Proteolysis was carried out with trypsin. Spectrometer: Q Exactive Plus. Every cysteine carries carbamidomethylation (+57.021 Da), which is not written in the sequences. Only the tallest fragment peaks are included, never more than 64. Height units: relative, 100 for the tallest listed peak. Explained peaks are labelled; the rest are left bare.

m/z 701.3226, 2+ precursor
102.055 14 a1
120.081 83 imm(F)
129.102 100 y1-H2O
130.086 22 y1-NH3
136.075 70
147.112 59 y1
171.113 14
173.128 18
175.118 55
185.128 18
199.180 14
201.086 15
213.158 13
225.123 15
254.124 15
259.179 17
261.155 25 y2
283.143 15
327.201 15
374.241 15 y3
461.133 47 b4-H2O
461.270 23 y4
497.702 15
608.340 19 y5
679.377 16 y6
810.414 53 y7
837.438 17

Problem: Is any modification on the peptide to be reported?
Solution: Yes, report oxidation on M4.

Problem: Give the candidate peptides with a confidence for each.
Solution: {"ESDM[+15.9949]IMAFSINK": "almost certain, 99%"}